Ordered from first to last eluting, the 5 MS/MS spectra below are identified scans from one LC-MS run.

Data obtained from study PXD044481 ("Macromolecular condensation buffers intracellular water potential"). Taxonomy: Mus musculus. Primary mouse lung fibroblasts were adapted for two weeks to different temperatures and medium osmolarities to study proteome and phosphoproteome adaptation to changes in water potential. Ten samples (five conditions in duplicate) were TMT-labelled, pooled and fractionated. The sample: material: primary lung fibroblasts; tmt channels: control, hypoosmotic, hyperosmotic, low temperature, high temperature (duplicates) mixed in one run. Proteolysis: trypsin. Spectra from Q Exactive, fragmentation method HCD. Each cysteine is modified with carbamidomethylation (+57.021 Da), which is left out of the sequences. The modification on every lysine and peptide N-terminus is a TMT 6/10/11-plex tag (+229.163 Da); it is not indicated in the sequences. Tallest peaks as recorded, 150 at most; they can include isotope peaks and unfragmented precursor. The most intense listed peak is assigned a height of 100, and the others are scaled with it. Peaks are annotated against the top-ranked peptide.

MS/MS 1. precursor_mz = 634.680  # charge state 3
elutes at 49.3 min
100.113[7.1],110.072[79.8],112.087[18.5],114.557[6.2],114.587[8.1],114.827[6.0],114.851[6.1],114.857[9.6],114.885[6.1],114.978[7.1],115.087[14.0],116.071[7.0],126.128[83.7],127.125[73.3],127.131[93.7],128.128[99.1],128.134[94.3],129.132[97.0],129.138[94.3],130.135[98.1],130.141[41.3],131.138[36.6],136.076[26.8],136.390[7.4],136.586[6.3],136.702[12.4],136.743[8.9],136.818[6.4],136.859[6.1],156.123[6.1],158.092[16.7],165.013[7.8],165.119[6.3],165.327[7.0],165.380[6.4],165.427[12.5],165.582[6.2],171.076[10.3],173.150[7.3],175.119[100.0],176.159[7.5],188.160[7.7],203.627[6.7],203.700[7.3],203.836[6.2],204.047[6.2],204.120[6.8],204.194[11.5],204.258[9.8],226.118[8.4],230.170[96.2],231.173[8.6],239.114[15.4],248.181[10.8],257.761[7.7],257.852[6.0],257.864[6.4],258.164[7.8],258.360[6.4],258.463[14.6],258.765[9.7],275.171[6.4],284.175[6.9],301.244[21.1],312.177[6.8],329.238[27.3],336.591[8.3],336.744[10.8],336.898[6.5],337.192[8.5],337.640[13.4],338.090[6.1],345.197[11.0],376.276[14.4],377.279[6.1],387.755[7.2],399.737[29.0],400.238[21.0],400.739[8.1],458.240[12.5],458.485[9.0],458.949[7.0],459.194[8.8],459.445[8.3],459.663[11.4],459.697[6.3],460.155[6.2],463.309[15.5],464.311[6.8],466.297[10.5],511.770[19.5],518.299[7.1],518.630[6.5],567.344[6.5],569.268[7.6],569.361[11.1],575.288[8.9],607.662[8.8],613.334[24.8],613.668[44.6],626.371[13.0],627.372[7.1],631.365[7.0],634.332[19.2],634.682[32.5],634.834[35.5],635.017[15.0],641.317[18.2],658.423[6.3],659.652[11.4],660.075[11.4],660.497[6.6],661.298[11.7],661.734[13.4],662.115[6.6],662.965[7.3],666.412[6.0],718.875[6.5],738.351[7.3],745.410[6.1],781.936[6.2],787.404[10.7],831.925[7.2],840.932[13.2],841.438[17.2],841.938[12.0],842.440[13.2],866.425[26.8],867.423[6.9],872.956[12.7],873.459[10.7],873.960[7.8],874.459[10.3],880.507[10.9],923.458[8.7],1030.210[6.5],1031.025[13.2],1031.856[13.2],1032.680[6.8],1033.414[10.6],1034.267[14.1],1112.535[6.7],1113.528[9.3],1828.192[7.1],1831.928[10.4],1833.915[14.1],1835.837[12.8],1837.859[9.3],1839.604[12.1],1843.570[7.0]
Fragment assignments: 110.072 (imm H); 112.087 (imm R-NH3); 126.128 (reporter); 127.125 (reporter); 127.131 (reporter); 128.128 (reporter); 128.134 (reporter); 129.132 (reporter); 129.138 (reporter); 130.135 (reporter); 130.141 (reporter); 131.138 (reporter); 158.092 (y1-NH3+); 175.119 (y1+); 230.170 (tag ion); 231.173 (tag ion iso1); 275.171 (b3-H2O++); 284.175 (b3++); 301.244 (a1+); 312.177 (y2+); 329.238 (b1+); 466.297 (b2+); 511.770 (y8++); 567.344 (b3+); 631.365 (b9++); 634.682 (precursor+++); 635.017 (precursor+++ iso1); 641.317 (y5+); 666.412 (b4+); 718.875 (y12++); 745.410 (b11++); 787.404 (y13++); 866.425 (y7+); 867.423 (y7+ iso1); 880.507 (b6+)
Possible peptides:
#1 VHTVVDRPQPMTHR [secure]
Monoisotopic mass: 1901.0257 Da
Intensity explained: 54%
Bonds covered: 10 of 13
Precursor neutral mass: 1901.018 Da

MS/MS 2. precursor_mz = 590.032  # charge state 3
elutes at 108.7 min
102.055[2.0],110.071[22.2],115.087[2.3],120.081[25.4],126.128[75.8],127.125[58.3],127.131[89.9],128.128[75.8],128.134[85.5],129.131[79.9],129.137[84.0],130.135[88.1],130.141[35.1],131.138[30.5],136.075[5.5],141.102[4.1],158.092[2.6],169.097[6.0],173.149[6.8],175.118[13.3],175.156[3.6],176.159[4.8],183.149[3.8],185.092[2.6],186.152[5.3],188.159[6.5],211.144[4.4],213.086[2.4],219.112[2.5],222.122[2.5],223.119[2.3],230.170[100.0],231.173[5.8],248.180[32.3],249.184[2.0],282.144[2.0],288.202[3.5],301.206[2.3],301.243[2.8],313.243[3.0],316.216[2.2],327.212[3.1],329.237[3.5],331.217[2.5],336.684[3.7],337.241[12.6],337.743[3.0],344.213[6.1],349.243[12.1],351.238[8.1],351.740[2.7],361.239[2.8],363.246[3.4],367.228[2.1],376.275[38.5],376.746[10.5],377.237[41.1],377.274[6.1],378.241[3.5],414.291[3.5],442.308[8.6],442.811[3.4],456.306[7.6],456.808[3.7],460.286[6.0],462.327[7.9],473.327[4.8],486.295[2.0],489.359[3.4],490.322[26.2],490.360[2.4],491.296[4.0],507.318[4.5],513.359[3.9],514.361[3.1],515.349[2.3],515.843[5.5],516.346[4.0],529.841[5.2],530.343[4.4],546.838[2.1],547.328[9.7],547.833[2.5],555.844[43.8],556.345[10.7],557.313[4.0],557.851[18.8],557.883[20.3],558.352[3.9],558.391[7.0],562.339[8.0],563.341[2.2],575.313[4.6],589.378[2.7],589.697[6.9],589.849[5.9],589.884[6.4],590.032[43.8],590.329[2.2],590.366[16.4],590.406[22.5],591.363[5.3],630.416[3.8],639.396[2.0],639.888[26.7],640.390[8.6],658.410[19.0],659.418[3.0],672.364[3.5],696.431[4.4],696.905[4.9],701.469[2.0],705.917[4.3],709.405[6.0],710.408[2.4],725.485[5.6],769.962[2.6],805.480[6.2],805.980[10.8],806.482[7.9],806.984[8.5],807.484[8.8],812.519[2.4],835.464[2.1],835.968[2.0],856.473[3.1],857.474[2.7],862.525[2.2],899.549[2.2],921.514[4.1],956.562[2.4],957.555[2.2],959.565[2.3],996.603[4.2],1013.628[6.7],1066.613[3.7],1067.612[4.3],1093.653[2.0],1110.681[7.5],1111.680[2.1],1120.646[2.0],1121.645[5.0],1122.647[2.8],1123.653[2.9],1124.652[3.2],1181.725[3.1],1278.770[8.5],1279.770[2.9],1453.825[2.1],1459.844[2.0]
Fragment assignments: 120.081 (imm F); 126.128 (reporter); 127.125 (reporter); 127.131 (reporter); 128.128 (reporter); 128.134 (reporter); 129.131 (reporter); 129.137 (reporter); 130.135 (reporter); 130.141 (reporter); 131.138 (reporter); 230.170 (tag ion); 231.173 (tag ion iso1); 282.144 (internal-PPS); 349.243 (a1+); 363.246 (y4-NH3++); 376.275 (y1+); 377.237 (b1+); 378.241 (b1+ iso1); 462.327 (a2+); 490.322 (b2+); 507.318 (y7++); 514.361 (y2-H2O+); 515.349 (y2-NH3+); 546.838 (y8-H2O++); 547.328 (y8-NH3++); 547.833 (y8-NH3++ iso1); 555.844 (y8++); 556.345 (y8++ iso1); 590.032 (precursor+++); 590.366 (precursor+++ iso1); 630.416 (a4+); 639.888 (y10++); 640.390 (y10++ iso1); 658.410 (b4+); 659.418 (b4+ iso1); 696.431 (y11++); 696.905 (b11++); 725.485 (y4-NH3+); 812.519 (y5-NH3+); 899.549 (y6-NH3+); 996.603 (y7-NH3+); 1013.628 (y7+); 1093.653 (y8-NH3+); 1110.681 (y8+); 1111.680 (y8+ iso1); 1181.725 (y9+); 1278.770 (y10+); 1279.770 (y10+ iso1)
Possible peptides:
#1 FIPAPPSSPLRK [secure]
Monoisotopic mass: 1767.0813 Da
Intensity explained: 70%
Bonds covered: 6 of 11
Precursor neutral mass: 1767.074 Da

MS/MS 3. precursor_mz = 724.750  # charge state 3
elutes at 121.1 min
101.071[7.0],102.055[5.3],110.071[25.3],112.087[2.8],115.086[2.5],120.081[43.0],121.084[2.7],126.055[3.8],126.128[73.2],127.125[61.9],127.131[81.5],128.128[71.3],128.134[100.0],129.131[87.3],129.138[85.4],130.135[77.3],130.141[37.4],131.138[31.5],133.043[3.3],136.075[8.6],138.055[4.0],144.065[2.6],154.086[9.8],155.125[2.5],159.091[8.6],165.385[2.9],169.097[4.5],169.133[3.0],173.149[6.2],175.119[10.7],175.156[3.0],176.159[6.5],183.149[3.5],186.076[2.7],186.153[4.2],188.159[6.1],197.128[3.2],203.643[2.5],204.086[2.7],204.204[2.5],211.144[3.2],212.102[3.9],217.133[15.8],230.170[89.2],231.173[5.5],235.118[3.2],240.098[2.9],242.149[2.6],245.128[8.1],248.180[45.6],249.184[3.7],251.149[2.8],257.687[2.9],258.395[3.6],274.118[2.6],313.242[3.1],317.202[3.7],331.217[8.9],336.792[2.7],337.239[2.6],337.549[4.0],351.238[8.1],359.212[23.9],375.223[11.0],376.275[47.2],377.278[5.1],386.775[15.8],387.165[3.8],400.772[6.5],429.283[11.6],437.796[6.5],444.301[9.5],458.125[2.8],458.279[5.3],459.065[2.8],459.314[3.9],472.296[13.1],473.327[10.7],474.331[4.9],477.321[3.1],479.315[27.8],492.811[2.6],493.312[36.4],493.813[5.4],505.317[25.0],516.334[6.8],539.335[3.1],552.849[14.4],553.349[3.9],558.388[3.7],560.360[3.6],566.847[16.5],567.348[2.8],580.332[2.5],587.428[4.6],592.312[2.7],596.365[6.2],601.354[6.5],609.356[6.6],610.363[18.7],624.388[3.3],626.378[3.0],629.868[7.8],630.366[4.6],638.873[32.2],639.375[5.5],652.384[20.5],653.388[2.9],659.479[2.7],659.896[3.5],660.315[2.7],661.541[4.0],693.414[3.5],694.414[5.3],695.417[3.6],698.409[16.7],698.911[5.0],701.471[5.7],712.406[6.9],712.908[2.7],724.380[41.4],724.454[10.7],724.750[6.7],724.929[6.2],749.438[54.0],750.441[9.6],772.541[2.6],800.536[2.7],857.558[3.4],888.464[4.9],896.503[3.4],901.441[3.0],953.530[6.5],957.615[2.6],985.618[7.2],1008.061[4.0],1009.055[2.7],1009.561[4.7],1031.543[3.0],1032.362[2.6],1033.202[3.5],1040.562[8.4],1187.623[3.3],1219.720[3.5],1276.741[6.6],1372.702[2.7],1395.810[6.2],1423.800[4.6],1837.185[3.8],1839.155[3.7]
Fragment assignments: 101.071 (imm Q); 102.055 (imm E); 120.081 (imm F); 121.084 (imm F iso1); 126.128 (reporter); 127.125 (reporter); 127.131 (reporter); 128.128 (reporter); 128.134 (reporter); 129.131 (reporter); 129.138 (reporter); 130.135 (reporter); 130.141 (reporter); 131.138 (reporter); 217.133 (internal-FP-CO); 230.170 (tag ion); 231.173 (tag ion iso1); 245.128 (internal-FP); 351.238 (b2++); 375.223 (y4++); 376.275 (y1+); 377.278 (y1+ iso1); 400.772 (b3++); 429.283 (b4++); 493.312 (b5++); 493.813 (b5++ iso1); 505.317 (y2+); 566.847 (b6++); 567.348 (b6++ iso1); 587.428 (b1+); 601.354 (b7-H2O++); 610.363 (b7++); 629.868 (b8-H2O++); 630.366 (b8-H2O++ iso1); 638.873 (b8++); 639.375 (b8++ iso1); 652.384 (y3+); 653.388 (y3+ iso1); 701.471 (b2+); 712.406 (b9++); 712.908 (b9++ iso1); 724.750 (precursor+++); 749.438 (y4+); 750.441 (y4+ iso1); 772.541 (a3+); 800.536 (b3+); 857.558 (b4+); 896.503 (y5+); 953.530 (y6+); 985.618 (b5+); 1040.562 (y7+); 1187.623 (y8+); 1219.720 (b7+); 1276.741 (b8+); 1372.702 (y10+); 1395.810 (a9+); 1423.800 (b9+)
Possible peptides:
#1 KNVGQFSGFPFEK [secure]
Monoisotopic mass: 2171.2348 Da
Intensity explained: 69%
Bonds covered: 12 of 12
Precursor neutral mass: 2171.228 Da

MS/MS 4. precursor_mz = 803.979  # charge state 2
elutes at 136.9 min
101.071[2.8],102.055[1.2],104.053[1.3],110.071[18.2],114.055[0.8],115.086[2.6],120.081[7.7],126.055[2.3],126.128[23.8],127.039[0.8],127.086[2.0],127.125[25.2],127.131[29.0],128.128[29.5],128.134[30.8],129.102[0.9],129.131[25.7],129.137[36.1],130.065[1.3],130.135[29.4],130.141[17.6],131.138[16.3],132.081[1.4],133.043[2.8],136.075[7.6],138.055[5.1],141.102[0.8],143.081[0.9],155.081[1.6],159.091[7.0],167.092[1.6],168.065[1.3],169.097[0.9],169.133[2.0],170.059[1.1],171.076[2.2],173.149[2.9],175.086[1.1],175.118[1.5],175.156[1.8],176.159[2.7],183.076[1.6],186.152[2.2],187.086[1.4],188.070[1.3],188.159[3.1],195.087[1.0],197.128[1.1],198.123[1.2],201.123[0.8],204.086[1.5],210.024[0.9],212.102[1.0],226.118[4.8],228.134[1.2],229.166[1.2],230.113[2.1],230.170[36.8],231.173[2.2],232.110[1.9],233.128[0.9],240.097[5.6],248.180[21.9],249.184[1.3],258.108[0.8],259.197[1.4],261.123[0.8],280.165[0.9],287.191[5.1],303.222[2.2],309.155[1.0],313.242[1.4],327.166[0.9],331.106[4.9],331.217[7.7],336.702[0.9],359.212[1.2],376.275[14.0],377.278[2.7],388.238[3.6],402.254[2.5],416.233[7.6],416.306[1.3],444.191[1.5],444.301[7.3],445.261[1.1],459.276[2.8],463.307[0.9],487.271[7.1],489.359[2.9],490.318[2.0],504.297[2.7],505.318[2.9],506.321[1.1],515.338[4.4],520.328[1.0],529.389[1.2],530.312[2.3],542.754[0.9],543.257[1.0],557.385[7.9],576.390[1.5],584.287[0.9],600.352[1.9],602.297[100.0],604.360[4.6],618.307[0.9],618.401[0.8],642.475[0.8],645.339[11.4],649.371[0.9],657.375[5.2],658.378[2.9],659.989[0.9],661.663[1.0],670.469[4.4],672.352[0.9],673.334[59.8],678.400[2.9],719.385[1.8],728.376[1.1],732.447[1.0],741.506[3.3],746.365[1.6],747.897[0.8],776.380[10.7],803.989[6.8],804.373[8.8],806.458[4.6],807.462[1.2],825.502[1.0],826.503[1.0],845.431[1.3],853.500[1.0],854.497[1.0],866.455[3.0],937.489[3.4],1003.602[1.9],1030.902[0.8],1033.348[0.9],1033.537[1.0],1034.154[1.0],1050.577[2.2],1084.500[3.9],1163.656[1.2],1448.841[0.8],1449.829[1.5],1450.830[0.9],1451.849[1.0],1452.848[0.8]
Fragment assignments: 120.081 (imm F); 126.128 (reporter); 127.125 (reporter); 127.131 (reporter); 128.128 (reporter); 128.134 (reporter); 129.131 (reporter); 129.137 (reporter); 130.135 (reporter); 130.141 (reporter); 131.138 (reporter); 230.170 (tag ion); 231.173 (tag ion iso1); 303.222 (a1+); 331.217 (b1+); 376.275 (y1+); 377.278 (y1+ iso1); 416.306 (a2+); 444.301 (b2+); 490.318 (y2+); 529.389 (a3+); 557.385 (b3+); 604.360 (y3+); 642.475 (a4+); 670.469 (b4+); 719.385 (y4+); 741.506 (b5+); 866.455 (y5+); 937.489 (y6+); 1003.602 (b7+); 1050.577 (y7+); 1163.656 (y8+)
Possible peptides:
#1 TLLLAFDNNK [secure]
Monoisotopic mass: 1605.9496 Da
Intensity explained: 46%
Bonds covered: 9 of 9
Precursor neutral mass: 1605.943 Da
Probably mixed in: WSDQVMLEGVNSEDKEMVTTVK/4 at m/z 803.92, with 576.390 (y3+); 618.307 (b3+); 746.365 (b4+); 845.431 (b5+)

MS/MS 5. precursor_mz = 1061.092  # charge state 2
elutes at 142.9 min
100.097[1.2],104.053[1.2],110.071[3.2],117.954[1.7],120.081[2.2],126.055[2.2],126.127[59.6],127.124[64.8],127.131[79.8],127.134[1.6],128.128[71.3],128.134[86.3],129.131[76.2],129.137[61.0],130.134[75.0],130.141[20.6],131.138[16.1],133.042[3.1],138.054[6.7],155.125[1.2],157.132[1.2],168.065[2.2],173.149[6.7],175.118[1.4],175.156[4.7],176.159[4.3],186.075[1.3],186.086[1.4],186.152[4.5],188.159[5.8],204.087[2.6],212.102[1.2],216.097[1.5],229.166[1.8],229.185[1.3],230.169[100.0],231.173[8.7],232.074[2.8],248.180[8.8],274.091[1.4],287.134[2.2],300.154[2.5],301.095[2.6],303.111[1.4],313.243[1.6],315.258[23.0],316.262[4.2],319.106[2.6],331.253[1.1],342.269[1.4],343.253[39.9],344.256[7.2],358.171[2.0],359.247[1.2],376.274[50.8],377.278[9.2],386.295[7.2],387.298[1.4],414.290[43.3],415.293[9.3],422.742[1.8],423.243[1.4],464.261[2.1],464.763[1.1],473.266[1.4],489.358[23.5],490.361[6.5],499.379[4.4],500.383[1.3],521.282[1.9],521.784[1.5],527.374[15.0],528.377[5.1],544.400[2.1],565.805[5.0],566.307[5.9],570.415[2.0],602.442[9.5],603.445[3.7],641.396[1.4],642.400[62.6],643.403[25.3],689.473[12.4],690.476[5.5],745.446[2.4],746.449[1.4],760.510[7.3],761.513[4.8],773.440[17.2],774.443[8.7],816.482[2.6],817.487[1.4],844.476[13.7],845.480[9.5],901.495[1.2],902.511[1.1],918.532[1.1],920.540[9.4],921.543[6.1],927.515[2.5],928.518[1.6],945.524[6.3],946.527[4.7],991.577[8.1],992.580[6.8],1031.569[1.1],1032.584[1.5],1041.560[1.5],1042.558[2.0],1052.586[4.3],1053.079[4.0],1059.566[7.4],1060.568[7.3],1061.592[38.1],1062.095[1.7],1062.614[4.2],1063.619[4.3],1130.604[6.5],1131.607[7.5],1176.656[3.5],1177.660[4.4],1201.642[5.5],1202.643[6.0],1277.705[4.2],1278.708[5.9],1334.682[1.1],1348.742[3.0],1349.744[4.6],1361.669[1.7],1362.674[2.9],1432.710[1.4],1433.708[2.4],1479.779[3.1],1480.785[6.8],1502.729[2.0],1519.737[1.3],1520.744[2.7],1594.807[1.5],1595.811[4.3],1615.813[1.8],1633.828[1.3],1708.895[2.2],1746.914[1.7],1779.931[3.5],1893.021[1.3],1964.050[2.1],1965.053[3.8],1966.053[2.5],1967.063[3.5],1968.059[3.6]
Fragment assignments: 104.053 (imm M); 126.127 (reporter); 127.124 (reporter); 127.131 (reporter); 127.134 (reporter); 128.128 (reporter); 128.134 (reporter); 129.131 (reporter); 129.137 (reporter); 130.134 (reporter); 130.141 (reporter); 131.138 (reporter); 133.042 (imm C(cam)); 186.086 (internal-NA); 216.097 (internal-TN); 230.169 (tag ion); 231.173 (tag ion iso1); 232.074 (internal-AC); 287.134 (internal-ATN); 300.154 (internal-ALD); 301.095 (internal-CAS-H2O); 303.111 (internal-AAC); 315.258 (a1+); 316.262 (a1+ iso1); 319.106 (internal-CAS); 343.253 (b1+); 344.256 (b1+ iso1); 358.171 (internal-ATNA); 359.247 (y1-NH3+); 376.274 (y1+); 377.278 (y1+ iso1); 386.295 (a2+); 387.298 (a2+ iso1); 414.290 (b2+); 415.293 (b2+ iso1); 489.358 (y2+); 490.361 (y2+ iso1); 499.379 (a3+); 500.383 (a3+ iso1); 527.374 (b3+); 528.377 (b3+ iso1); 602.442 (y3+); 603.445 (y3+ iso1); 642.400 (b4+); 643.403 (b4+ iso1); 689.473 (y4+); 690.476 (y4+ iso1); 745.446 (a5+); 746.449 (a5+ iso1); 760.510 (y5+); 761.513 (y5+ iso1); 773.440 (b5+); 774.443 (b5+ iso1); 816.482 (a6+); 817.487 (a6+ iso1); 844.476 (b6+); 845.480 (b6+ iso1); 920.540 (y6+); 921.543 (y6+ iso1); 927.515 (b7-H2O+); 928.518 (b7-H2O+ iso1); 945.524 (b7+); 946.527 (b7+ iso1); 991.577 (y7+); 992.580 (y7+ iso1); 1041.560 (b8-H2O+); 1052.586 (precursor-NH3++); 1053.079 (precursor-NH3++ iso1); 1130.604 (b9+); 1131.607 (b9+ iso1); 1176.656 (y9+); 1177.660 (y9+ iso1); 1201.642 (b10+); 1202.643 (b10+ iso1); 1277.705 (y10+); 1278.708 (y10+ iso1); 1348.742 (y11+); 1349.744 (y11+ iso1); 1361.669 (b11+); 1432.710 (b12+); 1433.708 (b12+ iso1); 1479.779 (y12+); 1519.737 (b13+); 1594.807 (y13+)
Possible peptides:
#1 LALDMATNAACASLLK [secure]
Monoisotopic mass: 2120.1739 Da
Intensity explained: 86%
Bonds covered: 14 of 15
Precursor neutral mass: 2120.169 Da